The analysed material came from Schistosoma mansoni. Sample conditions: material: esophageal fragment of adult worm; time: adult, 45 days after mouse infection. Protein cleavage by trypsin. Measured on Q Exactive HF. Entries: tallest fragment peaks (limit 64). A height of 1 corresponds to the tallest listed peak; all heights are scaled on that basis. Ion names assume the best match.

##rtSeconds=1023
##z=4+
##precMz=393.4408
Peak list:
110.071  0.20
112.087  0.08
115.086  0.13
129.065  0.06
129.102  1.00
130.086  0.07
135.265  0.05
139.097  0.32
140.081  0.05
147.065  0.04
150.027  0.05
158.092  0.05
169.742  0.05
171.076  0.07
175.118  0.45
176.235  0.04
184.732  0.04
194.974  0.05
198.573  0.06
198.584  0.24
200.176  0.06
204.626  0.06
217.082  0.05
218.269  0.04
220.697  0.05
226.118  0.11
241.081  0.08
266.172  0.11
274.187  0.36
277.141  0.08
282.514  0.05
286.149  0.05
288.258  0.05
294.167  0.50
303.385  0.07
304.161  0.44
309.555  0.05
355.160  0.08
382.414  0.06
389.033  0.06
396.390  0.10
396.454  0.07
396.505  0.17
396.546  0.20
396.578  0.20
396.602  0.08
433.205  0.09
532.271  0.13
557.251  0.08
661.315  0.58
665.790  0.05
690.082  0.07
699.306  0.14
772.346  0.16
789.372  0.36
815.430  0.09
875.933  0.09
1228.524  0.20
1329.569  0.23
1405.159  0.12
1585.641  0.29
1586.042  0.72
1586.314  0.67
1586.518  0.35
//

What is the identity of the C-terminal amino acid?
R (arginine).

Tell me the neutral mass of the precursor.
Evaluating 4 × (m/z − 1.00728) gives 1569.734 Da.

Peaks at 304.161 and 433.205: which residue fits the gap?
The separation is 129.044, consistent with glutamate (E) at residue mass 129.043.

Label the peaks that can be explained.
y1 (175.12); y2 (304.16); y3 (433.21); y5 (699.31); y8^2+ (557.25); y9 (1228.52); y10 (1329.57); y1-17 (158.09); y2-18 (286.15); H immonium (110.07); R-17 immonium (112.09)

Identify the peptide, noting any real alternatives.
LKTDEERHEEER
Probability: 0.99

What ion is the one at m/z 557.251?
mz=557.251; ion=y8^2+; description=the last 8 residues (EERHEEER), charge 2+

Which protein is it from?
26S protease regulatory subunit, putative (A0A3Q0KT73), residues 81 to 92; the same sequence is also encoded elsewhere (other genes: 1).

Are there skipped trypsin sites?
Yes, 2; the enzyme did not cut after K2 and R7.

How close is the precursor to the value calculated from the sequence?
By calculation the m/z is 393.4419, which means an error of -2.7 ppm.